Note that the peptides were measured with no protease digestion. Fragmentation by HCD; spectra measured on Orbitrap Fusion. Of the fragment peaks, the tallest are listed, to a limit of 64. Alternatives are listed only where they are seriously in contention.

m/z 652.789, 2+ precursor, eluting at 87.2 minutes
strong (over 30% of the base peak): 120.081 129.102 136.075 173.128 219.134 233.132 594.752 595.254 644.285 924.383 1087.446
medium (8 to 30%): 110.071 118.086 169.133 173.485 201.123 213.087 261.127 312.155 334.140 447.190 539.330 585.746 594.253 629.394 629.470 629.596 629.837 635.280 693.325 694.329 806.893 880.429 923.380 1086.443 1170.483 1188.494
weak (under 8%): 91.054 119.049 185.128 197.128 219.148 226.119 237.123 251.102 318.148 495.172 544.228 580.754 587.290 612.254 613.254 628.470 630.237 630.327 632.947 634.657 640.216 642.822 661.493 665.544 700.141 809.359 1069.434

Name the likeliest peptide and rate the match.
M[Oxidation]LGEFVDDYTV
Estimated probability: 99%

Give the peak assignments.
y1 118.086; y2 219.134; y5 612.254; b2 261.127; b3 318.148; b4 447.190; b5 594.253; b6 693.325; b8 923.380; b9 1086.443; y2-H2O 201.123; b2-CH4SO 197.128; a2 233.132; GEF internal 334.140; DDYT internal 495.172; imm F 120.081; imm Y 136.075

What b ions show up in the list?
b2, b3, b4, b5, b6, b8 and b9.

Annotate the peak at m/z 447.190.
At m/z 447.190 the ion is b4, which denotes the first 4 residues (MLGE), charge 1+.